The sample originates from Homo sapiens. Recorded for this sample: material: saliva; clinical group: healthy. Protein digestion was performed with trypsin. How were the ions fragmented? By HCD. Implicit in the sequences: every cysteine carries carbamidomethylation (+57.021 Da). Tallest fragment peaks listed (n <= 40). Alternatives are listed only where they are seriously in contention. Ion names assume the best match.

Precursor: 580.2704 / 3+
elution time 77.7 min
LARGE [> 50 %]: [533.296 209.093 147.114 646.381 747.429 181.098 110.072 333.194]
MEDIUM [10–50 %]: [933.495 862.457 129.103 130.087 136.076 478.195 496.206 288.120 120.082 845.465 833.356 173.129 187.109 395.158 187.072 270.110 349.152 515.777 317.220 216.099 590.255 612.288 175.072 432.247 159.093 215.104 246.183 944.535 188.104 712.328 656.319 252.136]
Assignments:
110.072 → imm H
129.103 → y1-H2O
130.087 → y1-NH3
147.114 → y1
159.093 → imm W
175.072 → a2
216.099 → y3-NH3²⁺
333.194 → y2
612.288 → y10²⁺
656.319 → y5
712.328 → y12²⁺
Call: N[Deamidated]SIEAHMEAVHADWK (0.90)
Mods: deamidation on N1
Cleavages seen: 5 of 14
Organism: Homo sapiens
Order not fixed by the main ion series: N1-I3, E4-A5, H6-V10, H11-D13